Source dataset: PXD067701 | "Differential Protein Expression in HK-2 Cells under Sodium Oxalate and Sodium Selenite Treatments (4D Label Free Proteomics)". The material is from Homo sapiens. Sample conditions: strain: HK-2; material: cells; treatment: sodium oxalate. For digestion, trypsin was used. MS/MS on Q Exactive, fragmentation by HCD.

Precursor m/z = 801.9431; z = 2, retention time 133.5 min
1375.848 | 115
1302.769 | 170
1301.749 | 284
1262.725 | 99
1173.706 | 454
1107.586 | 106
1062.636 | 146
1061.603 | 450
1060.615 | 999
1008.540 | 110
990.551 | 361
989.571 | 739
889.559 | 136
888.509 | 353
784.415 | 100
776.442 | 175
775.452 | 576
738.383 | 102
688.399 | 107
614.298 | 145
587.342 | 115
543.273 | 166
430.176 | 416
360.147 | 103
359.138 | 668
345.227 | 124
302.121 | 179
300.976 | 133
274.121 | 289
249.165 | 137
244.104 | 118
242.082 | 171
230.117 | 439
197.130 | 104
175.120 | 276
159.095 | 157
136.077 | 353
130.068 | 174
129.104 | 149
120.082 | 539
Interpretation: DWGALATISTLEAVR
Chance of being right: 99%
Monoisotopic mass: 1601.8413 Da; Precursor mass error: +18.9 ppm; Matched intensity: 50%; Bonds covered: 9 of 14; Measured neutral mass: 1601.872 Da
Assigned peaks:
m/z 159.095: immonium W
m/z 175.120: y1
m/z 274.121: a2
m/z 302.121: b2
m/z 345.227: y3
m/z 359.138: b3
m/z 430.176: b4
m/z 587.342: y11^2+
m/z 614.298: b6
m/z 688.399: y6
m/z 888.509: y8
m/z 989.571: y9
m/z 1060.615: y10
m/z 1173.706: y11
m/z 1301.749: y13